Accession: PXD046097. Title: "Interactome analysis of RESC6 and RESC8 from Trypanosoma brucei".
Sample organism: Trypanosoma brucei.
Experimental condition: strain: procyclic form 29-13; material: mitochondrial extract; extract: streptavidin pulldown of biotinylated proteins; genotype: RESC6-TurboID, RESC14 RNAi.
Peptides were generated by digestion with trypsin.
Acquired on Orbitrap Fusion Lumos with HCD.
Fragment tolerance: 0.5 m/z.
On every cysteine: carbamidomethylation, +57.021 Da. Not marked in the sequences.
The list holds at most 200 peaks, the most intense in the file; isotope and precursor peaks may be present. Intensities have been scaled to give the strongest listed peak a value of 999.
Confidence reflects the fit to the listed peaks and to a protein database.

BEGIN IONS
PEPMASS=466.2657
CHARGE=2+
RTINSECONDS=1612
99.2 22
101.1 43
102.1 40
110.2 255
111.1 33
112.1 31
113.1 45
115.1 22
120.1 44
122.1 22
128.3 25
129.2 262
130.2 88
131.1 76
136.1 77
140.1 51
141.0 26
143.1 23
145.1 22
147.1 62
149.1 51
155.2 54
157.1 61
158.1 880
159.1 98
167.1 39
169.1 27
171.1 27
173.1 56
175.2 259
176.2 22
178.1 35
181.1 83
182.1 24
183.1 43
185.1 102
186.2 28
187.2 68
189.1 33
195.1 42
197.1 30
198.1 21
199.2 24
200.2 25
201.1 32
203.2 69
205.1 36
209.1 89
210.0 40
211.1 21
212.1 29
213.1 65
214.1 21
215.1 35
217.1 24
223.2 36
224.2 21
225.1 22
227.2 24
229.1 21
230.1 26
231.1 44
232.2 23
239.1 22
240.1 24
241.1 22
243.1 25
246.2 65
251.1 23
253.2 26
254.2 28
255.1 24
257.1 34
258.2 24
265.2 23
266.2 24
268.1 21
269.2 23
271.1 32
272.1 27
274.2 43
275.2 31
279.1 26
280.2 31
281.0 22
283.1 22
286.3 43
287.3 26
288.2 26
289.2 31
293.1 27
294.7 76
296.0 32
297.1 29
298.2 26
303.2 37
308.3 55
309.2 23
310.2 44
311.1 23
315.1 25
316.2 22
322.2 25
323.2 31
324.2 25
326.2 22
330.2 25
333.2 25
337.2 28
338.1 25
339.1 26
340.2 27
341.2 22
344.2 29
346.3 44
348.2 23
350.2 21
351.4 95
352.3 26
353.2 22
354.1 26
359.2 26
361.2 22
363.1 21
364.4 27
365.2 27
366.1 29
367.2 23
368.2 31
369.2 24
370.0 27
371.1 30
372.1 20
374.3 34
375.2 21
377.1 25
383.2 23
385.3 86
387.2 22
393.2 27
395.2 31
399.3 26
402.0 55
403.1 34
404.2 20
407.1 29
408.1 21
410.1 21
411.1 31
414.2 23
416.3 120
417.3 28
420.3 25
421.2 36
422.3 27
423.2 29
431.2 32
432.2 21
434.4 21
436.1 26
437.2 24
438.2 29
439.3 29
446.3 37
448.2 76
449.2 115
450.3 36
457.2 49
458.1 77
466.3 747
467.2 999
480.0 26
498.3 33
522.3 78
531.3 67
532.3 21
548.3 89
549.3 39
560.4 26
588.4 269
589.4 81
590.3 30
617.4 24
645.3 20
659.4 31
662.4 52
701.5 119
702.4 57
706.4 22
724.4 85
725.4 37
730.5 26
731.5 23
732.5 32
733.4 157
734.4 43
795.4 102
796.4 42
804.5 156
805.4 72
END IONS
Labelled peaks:
y1-NH3: 158.1
y5: 588.4
y1: 175.2
y3: 416.3
y6: 701.5
y6²⁺: 351.4
y5 13C: 589.4
y5²⁺: 294.7
y6 13C: 702.4
y2: 303.2
b3: 344.2
y3 13C: 417.3
Best hit: ETLGDLKR (prob. 0.99)
Modified residues: none | Molecular formula: C39H70N12O14 | Precursor error: +3.6 ppm